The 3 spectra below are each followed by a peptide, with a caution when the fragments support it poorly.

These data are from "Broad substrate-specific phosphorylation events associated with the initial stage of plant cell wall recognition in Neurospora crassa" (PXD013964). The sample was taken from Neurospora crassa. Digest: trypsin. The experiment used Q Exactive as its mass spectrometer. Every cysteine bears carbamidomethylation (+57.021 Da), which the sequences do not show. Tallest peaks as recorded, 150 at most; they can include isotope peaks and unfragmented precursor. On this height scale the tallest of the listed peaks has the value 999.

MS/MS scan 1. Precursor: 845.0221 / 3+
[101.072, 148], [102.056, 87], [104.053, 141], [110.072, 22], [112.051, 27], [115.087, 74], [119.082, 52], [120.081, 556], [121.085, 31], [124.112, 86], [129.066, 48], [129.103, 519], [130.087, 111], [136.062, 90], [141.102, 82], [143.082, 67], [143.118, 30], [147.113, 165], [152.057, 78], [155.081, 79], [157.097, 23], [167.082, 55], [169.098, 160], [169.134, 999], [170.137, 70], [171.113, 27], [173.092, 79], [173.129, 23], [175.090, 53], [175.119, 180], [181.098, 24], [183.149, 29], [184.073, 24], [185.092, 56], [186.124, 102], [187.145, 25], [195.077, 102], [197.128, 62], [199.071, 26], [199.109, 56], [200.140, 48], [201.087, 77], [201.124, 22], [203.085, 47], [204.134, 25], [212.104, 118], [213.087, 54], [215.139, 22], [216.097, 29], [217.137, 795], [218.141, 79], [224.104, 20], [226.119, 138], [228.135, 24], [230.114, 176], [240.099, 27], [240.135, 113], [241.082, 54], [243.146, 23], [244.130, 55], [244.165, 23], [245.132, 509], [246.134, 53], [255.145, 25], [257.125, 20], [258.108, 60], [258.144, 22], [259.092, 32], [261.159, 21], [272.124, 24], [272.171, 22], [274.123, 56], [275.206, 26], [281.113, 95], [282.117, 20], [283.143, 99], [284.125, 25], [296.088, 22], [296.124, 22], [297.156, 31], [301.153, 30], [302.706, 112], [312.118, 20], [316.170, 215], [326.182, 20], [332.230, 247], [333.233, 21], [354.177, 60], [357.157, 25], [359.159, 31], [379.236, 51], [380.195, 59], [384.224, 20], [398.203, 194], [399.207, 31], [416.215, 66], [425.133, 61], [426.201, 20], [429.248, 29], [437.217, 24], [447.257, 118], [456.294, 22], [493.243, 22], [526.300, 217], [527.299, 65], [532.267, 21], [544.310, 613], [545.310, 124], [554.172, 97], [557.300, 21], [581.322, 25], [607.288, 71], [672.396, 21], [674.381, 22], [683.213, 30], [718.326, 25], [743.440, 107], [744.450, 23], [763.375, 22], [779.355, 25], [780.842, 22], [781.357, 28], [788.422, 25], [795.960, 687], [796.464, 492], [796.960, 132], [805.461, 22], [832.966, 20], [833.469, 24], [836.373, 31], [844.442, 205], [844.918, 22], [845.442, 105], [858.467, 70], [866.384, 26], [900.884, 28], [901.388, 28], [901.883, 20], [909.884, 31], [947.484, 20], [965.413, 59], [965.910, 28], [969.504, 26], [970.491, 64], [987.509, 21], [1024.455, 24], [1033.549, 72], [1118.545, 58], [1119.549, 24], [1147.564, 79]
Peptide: unknown

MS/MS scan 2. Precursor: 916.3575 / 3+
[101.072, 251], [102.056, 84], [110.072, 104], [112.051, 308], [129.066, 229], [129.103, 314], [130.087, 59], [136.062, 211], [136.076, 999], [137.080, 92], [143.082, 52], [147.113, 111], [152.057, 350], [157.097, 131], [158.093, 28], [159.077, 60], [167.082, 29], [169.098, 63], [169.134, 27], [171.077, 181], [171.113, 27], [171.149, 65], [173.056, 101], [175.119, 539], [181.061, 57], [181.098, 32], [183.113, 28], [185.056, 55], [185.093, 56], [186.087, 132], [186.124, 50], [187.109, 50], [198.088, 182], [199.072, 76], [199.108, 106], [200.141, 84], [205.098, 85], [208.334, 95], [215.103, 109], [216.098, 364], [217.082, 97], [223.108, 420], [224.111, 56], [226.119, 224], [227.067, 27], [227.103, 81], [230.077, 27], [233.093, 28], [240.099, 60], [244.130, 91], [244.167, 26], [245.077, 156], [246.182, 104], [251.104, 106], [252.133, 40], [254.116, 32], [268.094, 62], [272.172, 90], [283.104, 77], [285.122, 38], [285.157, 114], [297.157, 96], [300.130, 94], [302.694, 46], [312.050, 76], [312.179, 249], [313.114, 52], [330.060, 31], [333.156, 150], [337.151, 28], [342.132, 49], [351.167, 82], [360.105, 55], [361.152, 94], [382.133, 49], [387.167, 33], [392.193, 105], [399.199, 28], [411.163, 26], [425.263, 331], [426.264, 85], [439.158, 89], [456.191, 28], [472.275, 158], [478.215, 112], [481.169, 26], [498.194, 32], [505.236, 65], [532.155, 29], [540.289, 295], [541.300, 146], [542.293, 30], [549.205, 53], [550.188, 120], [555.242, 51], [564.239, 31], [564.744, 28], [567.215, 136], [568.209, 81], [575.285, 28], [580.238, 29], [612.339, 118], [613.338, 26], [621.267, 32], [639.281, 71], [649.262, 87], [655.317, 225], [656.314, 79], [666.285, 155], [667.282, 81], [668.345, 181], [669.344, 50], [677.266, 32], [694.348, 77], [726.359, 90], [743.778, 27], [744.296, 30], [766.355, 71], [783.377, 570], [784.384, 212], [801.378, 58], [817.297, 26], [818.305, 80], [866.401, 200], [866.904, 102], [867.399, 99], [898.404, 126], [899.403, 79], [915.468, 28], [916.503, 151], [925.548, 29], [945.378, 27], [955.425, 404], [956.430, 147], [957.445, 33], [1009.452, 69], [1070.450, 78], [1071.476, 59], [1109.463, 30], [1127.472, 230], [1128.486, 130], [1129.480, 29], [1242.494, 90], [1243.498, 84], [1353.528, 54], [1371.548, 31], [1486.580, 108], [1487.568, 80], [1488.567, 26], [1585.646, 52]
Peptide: GASYSS(ph)ENGQVVDEDGDGDGADDLHR at M+2
Reliability: 70%
Could also be: GASYS(ph)SENGQVVDEDGDGDGADDLHR at M+2 (prob. 20%)
The fragments leave the site open.
Fragment matches, taking the likeliest candidate: y1 175.12, y2 312.18, y3 425.26, y4 540.29, y5 655.32, y6 726.36, y7 783.38, y7^2 392.19, y8 898.40, y9 955.43, y9^2 478.22, y10 1070.45, y11 1127.47, y11^2 564.24, y12 1242.49, y13 1371.55, y14 1486.58, y15 1585.65, b2 129.07, b3 216.10, y1-NH3 158.09, y7-NH3 766.36, y11-H2O 1109.46, y11-H2O^2 555.24, y13-H2O 1353.53, y13-H2O^2 677.27, b3-H2O 198.09, b4-H2O 361.15, a2 101.07, int. AS 159.08, int. DG 173.06, int. GQ 186.09, int. VD-CO 187.11, int. VD 215.10, int. DE-CO 217.08, int. SY-CO 223.11, int. DE-H2O 227.07, int. GDG 230.08, int. SY-H2O 233.09, int. DE 245.08, int. SY 251.10, int. GQV 285.16, int. NGQ 300.13, int. DED 360.11, int. NGQV 399.20, immonium E 102.06, immonium H 110.07, immonium Y 136.08, immonium Y iso1 137.08, int. SY-CO iso1 224.11, y3 iso1 426.26, y11^2 iso1 564.74, y7 iso1 784.38, y8 iso1 899.40, y9 iso1 956.43, y12 iso1 1243.50

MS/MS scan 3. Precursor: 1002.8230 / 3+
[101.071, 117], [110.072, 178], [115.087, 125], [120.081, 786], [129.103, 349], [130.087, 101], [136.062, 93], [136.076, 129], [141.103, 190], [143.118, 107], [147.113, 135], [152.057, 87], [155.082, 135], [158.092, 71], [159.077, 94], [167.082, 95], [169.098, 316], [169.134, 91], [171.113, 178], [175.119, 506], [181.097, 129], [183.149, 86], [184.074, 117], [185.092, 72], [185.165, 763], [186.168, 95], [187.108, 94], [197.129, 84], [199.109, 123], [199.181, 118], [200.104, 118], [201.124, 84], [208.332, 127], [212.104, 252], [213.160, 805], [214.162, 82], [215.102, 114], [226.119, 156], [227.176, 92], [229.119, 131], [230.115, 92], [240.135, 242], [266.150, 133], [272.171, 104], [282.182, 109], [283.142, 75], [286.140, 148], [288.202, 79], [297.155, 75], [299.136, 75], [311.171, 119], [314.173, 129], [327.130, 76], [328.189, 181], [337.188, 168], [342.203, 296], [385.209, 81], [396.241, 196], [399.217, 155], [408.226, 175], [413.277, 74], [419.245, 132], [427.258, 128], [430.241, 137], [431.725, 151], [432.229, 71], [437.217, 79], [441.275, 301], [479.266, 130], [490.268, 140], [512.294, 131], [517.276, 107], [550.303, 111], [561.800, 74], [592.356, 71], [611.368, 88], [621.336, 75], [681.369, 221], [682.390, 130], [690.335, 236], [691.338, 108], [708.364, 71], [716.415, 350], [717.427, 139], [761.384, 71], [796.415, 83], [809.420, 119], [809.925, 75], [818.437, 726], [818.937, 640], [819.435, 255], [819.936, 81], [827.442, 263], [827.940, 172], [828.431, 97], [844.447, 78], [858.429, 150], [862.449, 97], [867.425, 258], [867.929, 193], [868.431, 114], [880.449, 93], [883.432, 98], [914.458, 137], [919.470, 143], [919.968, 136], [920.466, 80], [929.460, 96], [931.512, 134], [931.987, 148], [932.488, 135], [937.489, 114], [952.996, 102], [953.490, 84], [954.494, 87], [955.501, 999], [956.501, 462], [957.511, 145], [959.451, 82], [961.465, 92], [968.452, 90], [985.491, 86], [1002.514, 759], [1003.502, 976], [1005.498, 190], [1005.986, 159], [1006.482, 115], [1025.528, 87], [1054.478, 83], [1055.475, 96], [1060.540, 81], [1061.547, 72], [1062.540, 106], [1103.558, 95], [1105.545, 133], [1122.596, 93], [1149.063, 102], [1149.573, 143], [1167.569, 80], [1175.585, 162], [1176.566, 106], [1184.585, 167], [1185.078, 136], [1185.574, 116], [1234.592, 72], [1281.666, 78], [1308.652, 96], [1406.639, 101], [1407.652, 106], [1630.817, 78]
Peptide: VLLDVASSLGDSDPTSGLRS(ph)PPPFSPTGR at M+1
Reliability: 75%
Could also be: VLLDVASSLGDSDPTS(ph)GLRSPPPFSPTGR at M+1 (prob. 15%); VLLDVASSLGDSDPT(ph)SGLRSPPPFSPTGR at M+1 (prob. 10%)
The fragments leave the site open.
Fragment matches, taking the likeliest candidate: y1 175.12, y4 430.24, y5 517.28, y9 955.50, y16^2 867.43, y18^2 968.45, y20^2 1054.48, b2 213.16, b4 441.28, y1-NH3 158.09, y9-H2O 937.49, y16-H3PO4^2 818.44, y18-H3PO4^2 919.47, y18-H2O^2 959.45, y20-H3PO4^2 1005.50, y22-H3PO4^2 1105.55, y23-H3PO4^2 1149.06, y24-H3PO4^2 1184.59, b21-H3PO4^2 1025.53, a2 185.17, a4 413.28, int. DVA 286.14, int. LDV 328.19, int. LLD 342.20, immonium F 120.08, a2 iso1 186.17, b2 iso1 214.16, y16-H3PO4^2 iso1 818.94, y16-H3PO4^2 iso2 819.44, y16-H3PO4^2 iso3 819.94, y16^2 iso1 867.93, y16^2 iso2 868.43, y18-H3PO4^2 iso1 919.97, y18-H3PO4^2 iso2 920.47, y9 iso1 956.50, y9 iso2 957.51, y23-H3PO4^2 iso1 1149.57, y24-H3PO4^2 iso1 1185.08, y24-H3PO4^2 iso2 1185.57